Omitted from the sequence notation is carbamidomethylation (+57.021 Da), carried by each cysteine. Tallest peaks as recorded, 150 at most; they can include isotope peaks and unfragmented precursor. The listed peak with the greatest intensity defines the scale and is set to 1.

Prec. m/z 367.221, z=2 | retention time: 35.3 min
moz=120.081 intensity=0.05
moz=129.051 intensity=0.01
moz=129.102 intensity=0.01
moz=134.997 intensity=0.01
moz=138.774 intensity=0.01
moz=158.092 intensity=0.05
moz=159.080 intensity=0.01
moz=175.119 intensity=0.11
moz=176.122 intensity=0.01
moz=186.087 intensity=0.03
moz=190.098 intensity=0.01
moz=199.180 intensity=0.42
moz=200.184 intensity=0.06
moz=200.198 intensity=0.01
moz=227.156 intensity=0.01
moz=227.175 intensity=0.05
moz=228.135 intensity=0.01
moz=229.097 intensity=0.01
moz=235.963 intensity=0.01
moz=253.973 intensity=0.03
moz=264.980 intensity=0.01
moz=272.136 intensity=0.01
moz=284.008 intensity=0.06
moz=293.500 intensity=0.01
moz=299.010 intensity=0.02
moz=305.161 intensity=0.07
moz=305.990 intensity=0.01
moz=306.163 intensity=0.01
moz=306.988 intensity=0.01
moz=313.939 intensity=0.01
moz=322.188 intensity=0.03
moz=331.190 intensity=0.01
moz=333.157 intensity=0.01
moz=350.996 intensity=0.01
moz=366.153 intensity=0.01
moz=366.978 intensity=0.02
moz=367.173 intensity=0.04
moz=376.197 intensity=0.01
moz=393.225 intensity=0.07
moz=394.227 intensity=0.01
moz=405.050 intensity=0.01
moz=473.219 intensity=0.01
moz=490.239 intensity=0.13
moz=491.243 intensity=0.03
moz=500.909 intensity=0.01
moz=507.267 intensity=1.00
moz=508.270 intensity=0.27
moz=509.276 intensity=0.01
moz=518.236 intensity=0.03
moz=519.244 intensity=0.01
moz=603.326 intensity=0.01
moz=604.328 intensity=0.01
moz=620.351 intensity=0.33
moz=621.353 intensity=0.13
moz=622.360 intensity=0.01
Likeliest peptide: IINAFR (prob. 0.75); alternatively ILNAFR (prob. 0.20)
Peak assignments (best match): y1 +R (175.12) | y2 +F (322.19) | y3 +A (393.23) | y4 +N (507.27) | y5 +I (620.35) | b2 +II (227.18) | y1-NH3 (158.09) | y2-NH3 (305.16) | y3-NH3 (376.20) | y4-NH3 (490.24) | y5-NH3 (603.33) | a2 (199.18) | internal NA (186.09) | internal IN (228.14) | internal NAF (333.16) | imm. F (120.08) | y1+i (176.12) | a2+i (200.18) | y2-NH3+i (306.16) | y3+i (394.23) | y4-NH3+i (491.24) | y4+i (508.27) | y4+2i (509.28) | y5-NH3+i (604.33) | y5+i (621.35) | y5+2i (622.36)

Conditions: Sample source (organism): Homo sapiens. Digestion of the proteins employed trypsin. Method used for fragmentation: HCD.